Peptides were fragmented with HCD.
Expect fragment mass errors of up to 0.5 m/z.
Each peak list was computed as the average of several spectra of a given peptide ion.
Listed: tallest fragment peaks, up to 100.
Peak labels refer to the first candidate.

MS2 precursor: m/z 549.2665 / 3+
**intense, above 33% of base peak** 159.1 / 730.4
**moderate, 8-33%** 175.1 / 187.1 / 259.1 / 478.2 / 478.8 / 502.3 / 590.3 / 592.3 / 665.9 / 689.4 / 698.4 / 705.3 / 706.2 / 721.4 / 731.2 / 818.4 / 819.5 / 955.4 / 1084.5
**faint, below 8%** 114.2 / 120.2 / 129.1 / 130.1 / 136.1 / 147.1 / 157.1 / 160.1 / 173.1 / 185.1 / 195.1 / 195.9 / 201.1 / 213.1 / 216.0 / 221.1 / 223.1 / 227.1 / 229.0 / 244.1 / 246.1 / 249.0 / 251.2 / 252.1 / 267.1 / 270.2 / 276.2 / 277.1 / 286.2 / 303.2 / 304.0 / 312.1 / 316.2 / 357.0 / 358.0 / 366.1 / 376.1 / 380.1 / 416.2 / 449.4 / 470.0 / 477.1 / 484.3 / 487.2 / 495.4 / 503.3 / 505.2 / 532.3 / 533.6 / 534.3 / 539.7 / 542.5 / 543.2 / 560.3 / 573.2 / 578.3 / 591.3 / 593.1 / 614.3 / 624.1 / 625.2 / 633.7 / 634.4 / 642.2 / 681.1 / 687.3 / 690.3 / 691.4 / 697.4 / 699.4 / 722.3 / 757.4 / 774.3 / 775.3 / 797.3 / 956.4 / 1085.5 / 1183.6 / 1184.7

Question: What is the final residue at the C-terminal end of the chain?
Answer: Arginine (R).

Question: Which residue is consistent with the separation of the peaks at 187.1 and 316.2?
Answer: Observed difference: 129.1. Matching residue: glutamate (E). Residue mass: 129.0.

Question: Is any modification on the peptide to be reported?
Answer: Yes, this peptide has oxidation on M4.

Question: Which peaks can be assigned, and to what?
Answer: 175.1 (y1), 303.2 (y2), 416.2 (y3), 590.3 (y5), 705.3 (y6), 818.4 (y7), 955.4 (y8), 478.2 (y8²⁺), 1084.5 (y9), 1183.6 (y10), 592.3 (y10²⁺), 665.9 (y11²⁺), 730.4 (y12²⁺), 187.1 (b2), 316.2 (b3), 157.1 (y1-H2O), 573.2 (y5-NH3), 687.3 (y6-H2O), 721.4 (y12-H2O²⁺), 159.1 (a2), 591.3 (y5+i), 706.2 (y6+i), 819.5 (y7+i), 956.4 (y8+i), 1085.5 (y9+i), 1184.7 (y10+i)

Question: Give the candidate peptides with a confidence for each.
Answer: SVEM(ox)VEHIDSSIQR
How sure: 99%
Also possible: n/a

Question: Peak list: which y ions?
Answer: y1, y2, y3, y5, y6, y7, y8, y9, y10, y11 and y12.

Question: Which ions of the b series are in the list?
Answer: b2 and b3.

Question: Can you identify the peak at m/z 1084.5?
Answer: Peak m/z 1084.5 -> y9: the last 9 residues (EHIDSSIQR), charge 1+.